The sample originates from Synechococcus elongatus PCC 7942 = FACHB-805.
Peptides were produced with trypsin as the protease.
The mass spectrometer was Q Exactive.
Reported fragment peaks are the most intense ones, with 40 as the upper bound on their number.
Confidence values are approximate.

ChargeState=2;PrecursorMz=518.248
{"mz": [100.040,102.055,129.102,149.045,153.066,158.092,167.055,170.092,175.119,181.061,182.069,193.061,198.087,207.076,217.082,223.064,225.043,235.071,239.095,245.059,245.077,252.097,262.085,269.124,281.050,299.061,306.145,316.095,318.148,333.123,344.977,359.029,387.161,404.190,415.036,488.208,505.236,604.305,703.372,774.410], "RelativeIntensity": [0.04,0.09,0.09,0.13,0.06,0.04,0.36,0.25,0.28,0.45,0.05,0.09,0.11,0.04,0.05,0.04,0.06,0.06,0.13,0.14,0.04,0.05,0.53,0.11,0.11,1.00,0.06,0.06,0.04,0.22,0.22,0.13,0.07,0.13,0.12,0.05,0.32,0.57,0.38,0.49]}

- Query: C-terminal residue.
  That is arginine (R).

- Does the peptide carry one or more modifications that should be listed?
  Yes. What should be reported: oxidation on M2.

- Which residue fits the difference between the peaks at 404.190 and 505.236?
  The match is threonine (T): gap 101.046, residue mass 101.048.

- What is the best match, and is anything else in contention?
  NM(ox)AVVTGGDR (very high)

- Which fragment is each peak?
  158.092: y1-NH3, 175.119: y1, 198.087: b2-CH4SO, 245.059: b2-NH3, 262.085: b2, 269.124: b3-CH4SO, 316.095: b3-NH3, 318.148: internal M(ox)AV, 333.123: b3, 387.161: y4-NH3, 404.190: y4, 488.208: y5-NH3, 505.236: y5, 604.305: y6, 703.372: y7, 774.410: y8

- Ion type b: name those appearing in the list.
  b2 and b3.

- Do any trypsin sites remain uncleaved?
  None were missed.

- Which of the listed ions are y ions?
  y1, y4, y5, y6, y7 and y8.